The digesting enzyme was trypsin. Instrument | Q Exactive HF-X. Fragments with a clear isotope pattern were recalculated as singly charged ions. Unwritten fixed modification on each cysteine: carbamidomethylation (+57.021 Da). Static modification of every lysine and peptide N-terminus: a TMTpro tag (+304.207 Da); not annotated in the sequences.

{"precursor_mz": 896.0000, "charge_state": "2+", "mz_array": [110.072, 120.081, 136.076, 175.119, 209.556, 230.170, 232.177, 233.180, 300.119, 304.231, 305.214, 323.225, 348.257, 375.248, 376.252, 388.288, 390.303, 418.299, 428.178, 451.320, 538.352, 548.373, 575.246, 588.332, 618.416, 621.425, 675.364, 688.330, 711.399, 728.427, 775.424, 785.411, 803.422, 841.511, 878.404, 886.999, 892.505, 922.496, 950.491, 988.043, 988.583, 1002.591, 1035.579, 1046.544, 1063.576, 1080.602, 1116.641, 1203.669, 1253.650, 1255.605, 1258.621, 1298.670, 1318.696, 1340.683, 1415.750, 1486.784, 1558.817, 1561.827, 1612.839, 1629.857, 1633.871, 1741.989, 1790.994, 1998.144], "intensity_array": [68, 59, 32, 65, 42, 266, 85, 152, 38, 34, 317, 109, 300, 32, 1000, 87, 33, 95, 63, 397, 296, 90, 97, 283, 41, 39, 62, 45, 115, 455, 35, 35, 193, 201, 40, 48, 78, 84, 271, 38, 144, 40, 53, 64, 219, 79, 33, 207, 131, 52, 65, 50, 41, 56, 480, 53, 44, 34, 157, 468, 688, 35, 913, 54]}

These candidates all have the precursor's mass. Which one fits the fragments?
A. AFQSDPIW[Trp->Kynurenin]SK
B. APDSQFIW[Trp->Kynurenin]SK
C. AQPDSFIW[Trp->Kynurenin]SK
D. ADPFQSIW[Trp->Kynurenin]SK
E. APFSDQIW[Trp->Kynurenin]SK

Candidate B. Ion types: b and y; matched: 10 for A, 17 for B, 12 for C, 12 for D and 11 for E.

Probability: 0.90
What each peak is: b1 376.252, prec 1790.994, y9 1415.750, y3 728.427, y1 451.320, cleaved tag 305.214, a1 348.257, y2 538.352, b3 588.332, b6 950.491, b7 1063.576, y7 1203.669, y4 841.511, b5 803.422, y5 988.583, b8 1253.650, y3-NH3 711.399, int(PDSQF) 575.246, a6 922.496, b7-NH3 1046.544, int(PDSQ) 428.178, b4 675.364, imm(F) 120.081, b9 1340.683, a7 1035.579, prec-H2O²⁺ 886.999, int(PDSQFI) 688.330, y8 1318.696, int(PDS) 300.119, b5-H2O 785.411, a5 775.424, y6 1116.641